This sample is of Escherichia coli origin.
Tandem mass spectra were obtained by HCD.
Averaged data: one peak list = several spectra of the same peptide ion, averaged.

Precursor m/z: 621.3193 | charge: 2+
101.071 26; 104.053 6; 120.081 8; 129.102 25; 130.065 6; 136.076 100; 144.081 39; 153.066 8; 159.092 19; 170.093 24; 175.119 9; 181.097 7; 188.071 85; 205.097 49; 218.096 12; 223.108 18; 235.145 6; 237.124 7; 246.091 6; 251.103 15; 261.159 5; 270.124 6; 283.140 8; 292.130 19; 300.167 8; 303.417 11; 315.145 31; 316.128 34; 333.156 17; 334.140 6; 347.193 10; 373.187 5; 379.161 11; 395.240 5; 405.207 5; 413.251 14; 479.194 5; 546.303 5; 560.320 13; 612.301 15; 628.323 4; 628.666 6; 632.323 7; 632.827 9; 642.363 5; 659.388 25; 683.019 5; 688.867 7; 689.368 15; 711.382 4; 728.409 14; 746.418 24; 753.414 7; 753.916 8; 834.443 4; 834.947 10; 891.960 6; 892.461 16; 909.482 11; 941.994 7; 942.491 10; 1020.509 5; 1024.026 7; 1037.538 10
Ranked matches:
#1 NGKIFVSYQW (99%)
Modifications: none
Formula: C60H84N14O15
Calculated monoisotopic mass: 1240.6241 Da
Intensity explained: 55%
Bonds covered: 7 of 9
Annotation: 205.10: y(1) | 333.16: y(2) | 300.17: b(3) | 413.25: b(4) | 560.32: b(5) | 659.39: b(6) | 746.42: b(7) | 909.48: b(8) | 1037.54: b(9) | 315.15: y(2)-H2O | 316.13: y(2)-NH3 | 479.19: y(3)-NH3 | 283.14: b(3)-NH3 | 395.24: b(4)-H2O | 642.36: b(6)-NH3 | 728.41: b(7)-H2O | 892.46: b(8)-NH3 | 1020.51: b(9)-NH3 | 223.11: int SY-CO | 251.10: int SY | 261.16: int IF | 292.13: int YQ | 379.16: int SYQ | 101.07: immonium Q | 120.08: immonium F | 136.08: immonium Y | 159.09: immonium W